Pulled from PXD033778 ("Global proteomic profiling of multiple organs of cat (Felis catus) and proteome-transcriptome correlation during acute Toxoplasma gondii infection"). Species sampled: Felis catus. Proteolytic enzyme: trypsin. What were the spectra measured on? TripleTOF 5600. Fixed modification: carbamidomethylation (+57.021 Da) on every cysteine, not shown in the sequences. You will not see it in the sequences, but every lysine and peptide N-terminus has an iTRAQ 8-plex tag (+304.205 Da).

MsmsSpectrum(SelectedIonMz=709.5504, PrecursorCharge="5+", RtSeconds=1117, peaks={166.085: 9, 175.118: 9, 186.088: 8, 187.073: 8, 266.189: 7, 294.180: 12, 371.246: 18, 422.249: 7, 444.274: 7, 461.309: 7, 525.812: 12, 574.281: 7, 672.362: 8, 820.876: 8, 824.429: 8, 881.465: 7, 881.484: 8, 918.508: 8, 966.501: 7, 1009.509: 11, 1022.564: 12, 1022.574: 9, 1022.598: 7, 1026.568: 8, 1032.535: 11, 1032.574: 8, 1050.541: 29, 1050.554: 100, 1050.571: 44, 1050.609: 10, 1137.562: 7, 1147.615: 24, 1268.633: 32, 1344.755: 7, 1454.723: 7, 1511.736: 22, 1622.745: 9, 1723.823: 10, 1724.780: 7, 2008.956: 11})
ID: RPQYSNPPVQGEVM[Oxidation]EGADNQGAGEQGRPVR
Confidence in the match: fairly high, 90%
PTMs: oxidation on M14
Formula: C140[13C]7H235N48[15N]O51S
Precursor error: -2.0 ppm
Bond coverage: 10 of 29
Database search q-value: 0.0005
Species: Felis catus
Order taken from the database: P2-N6, P8-V9, Q10-M14, A17-D18, N19-R27, P28-V29
Marked peaks: {"175.118": "y1", "371.246": "y3", "1268.633": "y12", "1454.723": "y14", "1511.736": "y15", "820.876": "y16^2", "461.309": "b1", "1050.571": "b6", "1147.615": "b7", "672.362": "b9^2", "824.429": "y7-NH3", "881.465": "y8-NH3", "1009.509": "y10-NH3", "1137.562": "y11-NH3", "1622.745": "y16-H2O", "918.508": "b5-H2O", "1032.535": "b6-H2O", "1022.564": "a6", "186.088": "int QG", "294.180": "int PPV"}